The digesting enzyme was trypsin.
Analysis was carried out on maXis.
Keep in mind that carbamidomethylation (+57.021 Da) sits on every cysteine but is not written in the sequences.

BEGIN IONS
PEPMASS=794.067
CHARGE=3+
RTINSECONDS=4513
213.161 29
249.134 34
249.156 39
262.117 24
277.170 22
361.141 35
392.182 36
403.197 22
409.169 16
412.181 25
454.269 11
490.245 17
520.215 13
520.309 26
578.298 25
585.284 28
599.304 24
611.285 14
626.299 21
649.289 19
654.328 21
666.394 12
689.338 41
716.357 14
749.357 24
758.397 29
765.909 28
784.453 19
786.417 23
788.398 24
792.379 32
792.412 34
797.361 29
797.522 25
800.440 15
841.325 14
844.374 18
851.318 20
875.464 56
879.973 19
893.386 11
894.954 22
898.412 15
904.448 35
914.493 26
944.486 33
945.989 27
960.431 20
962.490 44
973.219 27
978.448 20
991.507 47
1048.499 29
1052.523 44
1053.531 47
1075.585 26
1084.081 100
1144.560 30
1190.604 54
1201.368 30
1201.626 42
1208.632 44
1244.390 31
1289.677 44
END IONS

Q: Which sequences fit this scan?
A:
  YLDTVEEQLVDLSSLLYDHK - 99%

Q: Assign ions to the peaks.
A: 875.464: y7, 962.490: y8, 1075.585: y9, 1289.677: y11, 765.909: y13^2, 894.954: y15^2, 944.486: y16^2, 1052.523: y18^2, 392.182: b3, 978.448: b8, 1190.604: b10, 960.431: b8-18, 249.156: a2, 788.398: p-17^3